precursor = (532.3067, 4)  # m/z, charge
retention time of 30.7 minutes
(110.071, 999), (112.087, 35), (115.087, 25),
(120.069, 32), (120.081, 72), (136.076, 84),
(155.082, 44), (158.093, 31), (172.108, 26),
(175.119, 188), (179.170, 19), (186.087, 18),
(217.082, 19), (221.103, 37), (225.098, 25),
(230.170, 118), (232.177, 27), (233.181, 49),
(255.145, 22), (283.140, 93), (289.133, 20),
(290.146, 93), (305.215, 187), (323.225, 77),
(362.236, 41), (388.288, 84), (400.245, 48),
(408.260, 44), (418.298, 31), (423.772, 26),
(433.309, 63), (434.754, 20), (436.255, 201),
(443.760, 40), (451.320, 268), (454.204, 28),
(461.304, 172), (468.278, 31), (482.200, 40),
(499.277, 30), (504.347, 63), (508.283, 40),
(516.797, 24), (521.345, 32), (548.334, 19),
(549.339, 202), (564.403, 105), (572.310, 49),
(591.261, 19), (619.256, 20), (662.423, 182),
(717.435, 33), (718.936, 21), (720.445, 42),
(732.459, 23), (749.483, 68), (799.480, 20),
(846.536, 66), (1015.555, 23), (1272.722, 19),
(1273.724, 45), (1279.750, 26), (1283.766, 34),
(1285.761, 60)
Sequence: [+304.2071]-MLLHSEQHPGQLK[+304.2071] 0.99
Modifications: a TMTpro tag on the N-terminus and a TMTpro tag on K13 | Mass error: +0.6 ppm | Matched intensity: 63% | Backbone bonds with an ion: 11 of 12 | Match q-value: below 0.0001 | Observed mass: 2125.198 Da
Explained peaks: {"110.071": "imm H", "155.082": "int PG", "158.093": "int GQ-CO", "186.087": "int GQ", "217.082": "int SE", "225.098": "int HS", "283.140": "int PGQ", "305.215": "cleaved tag", "400.245": "b4^2", "408.260": "a1", "423.772": "y5^2", "433.309": "y1-H2O", "434.754": "b5-H2O^2", "436.255": "b1", "443.760": "b5^2", "451.320": "y1", "482.200": "int HSEQ", "499.277": "b6-H2O^2", "508.283": "b6^2", "521.345": "a2", "549.339": "b2", "564.403": "y2", "572.310": "b7^2", "662.423": "b3", "732.459": "y4-NH3", "749.483": "y4", "799.480": "b4", "846.536": "y5", "1015.555": "b6"}

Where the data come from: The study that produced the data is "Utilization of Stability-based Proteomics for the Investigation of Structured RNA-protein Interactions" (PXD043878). organism=Homo sapiens. The sample: strain: LNCaP; material: nuclear lysate. Digestion protease: trypsin. Note that the data were acquired on Orbitrap Exploris 480 with HCD fragmentation.